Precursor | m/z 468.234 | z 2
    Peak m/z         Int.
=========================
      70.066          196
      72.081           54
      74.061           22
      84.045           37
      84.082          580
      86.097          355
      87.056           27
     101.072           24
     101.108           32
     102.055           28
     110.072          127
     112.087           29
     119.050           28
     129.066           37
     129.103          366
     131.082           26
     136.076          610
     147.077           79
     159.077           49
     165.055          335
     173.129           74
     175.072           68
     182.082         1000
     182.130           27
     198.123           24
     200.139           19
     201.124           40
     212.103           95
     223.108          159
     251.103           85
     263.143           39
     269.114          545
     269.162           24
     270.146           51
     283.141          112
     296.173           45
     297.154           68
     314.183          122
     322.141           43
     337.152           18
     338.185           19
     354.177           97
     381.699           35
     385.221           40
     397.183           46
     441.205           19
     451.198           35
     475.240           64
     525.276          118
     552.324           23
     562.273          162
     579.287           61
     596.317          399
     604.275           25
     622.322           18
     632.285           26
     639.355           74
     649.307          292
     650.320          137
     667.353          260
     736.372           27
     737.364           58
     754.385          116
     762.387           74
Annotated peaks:
mz,ion
182.082,y1
269.114,y2
200.139,b2
314.183,b3
525.276,b5
263.143,b5²⁺
596.317,b6
667.353,b7
754.385,b8
251.103,y2-H2O
322.141,y3-H2O
604.275,y6-H2O
182.130,b2-H2O
296.173,b3-H2O
297.154,b3-NH3
579.287,b6-NH3
736.372,b8-H2O
737.364,b8-NH3
101.108,a1
639.355,a7
131.082,int AS-CO
159.077,int AS
212.103,int NP
283.141,int ANP
354.177,int PNAA
397.183,int ANPN
70.066,P immonium
84.082,K-NH3 immonium
87.056,N immonium
136.076,Y immonium
First choice: KANPNAASY
Match probability: 0.99
PTMs: none
Calculated mass: 934.4508 Da
Matched intensity: 63%
Cleavages seen: 6 of 8
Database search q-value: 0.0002
Protein's organism: Homo sapiens
Observed mass: 934.453 Da
Stretches of unproven order: K1-A2, P4-N5

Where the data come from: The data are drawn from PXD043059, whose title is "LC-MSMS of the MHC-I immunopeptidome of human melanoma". Taxonomy: Homo sapiens. Recorded for this sample: extract: MHC class I immunoprecipitated peptides. Sample preparation did not include digestion with a protease. Mass spectrometer: orbitrap.